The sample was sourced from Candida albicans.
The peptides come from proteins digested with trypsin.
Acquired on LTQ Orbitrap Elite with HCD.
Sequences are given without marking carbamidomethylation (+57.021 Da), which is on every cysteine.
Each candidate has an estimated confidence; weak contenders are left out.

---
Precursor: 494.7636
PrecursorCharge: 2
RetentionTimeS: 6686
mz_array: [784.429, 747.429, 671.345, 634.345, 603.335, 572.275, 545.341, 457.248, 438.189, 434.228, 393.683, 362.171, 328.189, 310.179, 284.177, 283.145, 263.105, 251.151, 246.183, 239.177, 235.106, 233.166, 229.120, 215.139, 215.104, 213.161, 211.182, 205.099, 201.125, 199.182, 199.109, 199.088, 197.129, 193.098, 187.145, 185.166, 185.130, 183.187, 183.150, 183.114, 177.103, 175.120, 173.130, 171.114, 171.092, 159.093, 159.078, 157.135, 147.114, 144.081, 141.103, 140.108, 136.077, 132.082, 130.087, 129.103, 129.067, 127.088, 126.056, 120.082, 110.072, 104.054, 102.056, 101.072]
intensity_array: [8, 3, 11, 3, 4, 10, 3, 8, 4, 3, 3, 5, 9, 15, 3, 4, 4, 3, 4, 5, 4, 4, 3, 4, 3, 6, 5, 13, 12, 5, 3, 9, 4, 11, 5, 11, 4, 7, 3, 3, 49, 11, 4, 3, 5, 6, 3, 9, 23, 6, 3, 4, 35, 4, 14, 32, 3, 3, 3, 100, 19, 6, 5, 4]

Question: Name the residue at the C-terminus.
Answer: That is lysine (K).

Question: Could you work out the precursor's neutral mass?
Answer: Evaluating 2 × (m/z − 1.00728) gives 987.513 Da.

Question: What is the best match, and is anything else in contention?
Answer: GFLVDFYK [99%]

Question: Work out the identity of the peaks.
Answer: 120.082 (F immonium), 129.103 (y1-H2O), 130.087 (y1-NH3), 136.077 (Y immonium), 147.114 (y1), 177.103 (a2), 185.166 (int LV-CO), 205.099 (b2), 213.161 (int LV), 215.104 (int VD), 263.105 (int DF), 310.179 (y2), 328.189 (int LVD), 362.171 (int VDF), 457.248 (y3), 572.275 (y4), 671.345 (y5), 784.429 (y6)